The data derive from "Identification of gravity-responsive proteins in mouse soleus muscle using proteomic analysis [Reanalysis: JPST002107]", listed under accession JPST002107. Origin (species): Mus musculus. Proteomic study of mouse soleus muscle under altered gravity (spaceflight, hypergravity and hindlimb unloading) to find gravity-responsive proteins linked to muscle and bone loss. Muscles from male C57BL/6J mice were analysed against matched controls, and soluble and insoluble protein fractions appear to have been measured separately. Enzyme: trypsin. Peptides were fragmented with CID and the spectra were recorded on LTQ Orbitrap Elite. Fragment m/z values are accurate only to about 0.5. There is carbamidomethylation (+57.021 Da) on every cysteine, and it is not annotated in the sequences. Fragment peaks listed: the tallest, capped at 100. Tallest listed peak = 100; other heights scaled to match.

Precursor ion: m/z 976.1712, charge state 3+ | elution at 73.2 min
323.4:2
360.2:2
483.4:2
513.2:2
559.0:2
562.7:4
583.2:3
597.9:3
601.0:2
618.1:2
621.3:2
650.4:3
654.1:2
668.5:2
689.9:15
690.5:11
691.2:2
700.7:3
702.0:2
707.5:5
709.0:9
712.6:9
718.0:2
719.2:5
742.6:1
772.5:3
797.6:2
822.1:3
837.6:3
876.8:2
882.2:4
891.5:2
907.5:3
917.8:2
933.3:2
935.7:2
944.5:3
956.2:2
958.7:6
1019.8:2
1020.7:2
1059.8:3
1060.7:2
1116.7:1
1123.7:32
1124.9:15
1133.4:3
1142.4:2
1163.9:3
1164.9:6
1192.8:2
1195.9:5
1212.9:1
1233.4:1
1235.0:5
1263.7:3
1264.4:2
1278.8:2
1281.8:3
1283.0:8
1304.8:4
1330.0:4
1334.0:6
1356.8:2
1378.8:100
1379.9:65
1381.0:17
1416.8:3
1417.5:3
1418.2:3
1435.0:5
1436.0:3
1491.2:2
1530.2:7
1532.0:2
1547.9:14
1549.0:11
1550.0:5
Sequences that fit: {"ITISKNDFEDAVTIPSAPTNVHASEIR isolated at M+1": "fair, 80%"}
Peak labels: y10++ = 562.7 | b11++ = 618.1 | y13++ = 689.9 | b13-H2O++ = 709.0 | y6 = 712.6 | b13++ = 718.0 | b7 = 772.5 | y17++ = 882.2 | y10 = 1123.7 | b10 = 1163.9 | y12 = 1281.8 | b12 = 1334.0 | y13 = 1378.8 | y13 isotope = 1379.9 | b13 = 1435.0 | b13 isotope = 1436.0 | b14 = 1547.9 | b14 isotope = 1549.0